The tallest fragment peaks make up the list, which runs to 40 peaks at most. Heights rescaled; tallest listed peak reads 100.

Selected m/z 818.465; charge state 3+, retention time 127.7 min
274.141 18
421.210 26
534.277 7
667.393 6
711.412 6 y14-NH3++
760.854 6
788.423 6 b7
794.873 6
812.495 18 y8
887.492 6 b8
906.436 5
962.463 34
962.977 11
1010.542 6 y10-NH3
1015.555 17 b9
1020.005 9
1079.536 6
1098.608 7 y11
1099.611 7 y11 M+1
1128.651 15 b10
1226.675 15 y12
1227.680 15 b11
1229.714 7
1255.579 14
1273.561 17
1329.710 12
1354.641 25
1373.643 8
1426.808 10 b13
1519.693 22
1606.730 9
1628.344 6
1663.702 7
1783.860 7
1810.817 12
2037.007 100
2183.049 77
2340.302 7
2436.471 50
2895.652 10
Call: KVDQGLFVQLVQANTPASLVGLR
Assignment confidence: 90%
Next best: none close
Formula: C110H185N31O32; Theoretical neutral mass: 2452.3802 Da; Cleavages seen: 8 of 22; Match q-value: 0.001; Protein match: Syntenin-2 (SDCBP2, Q9H190); Position in protein: 125-147; Species: Homo sapiens; Measured neutral mass: 2452.373 Da; Order not shown by the fragments: K1-F7, N14-T15, P16-R23

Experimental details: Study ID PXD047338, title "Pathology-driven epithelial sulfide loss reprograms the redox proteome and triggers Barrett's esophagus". The biological material was derived from Homo sapiens. Digest: trypsin. Spectrometer: timsTOF Pro 2.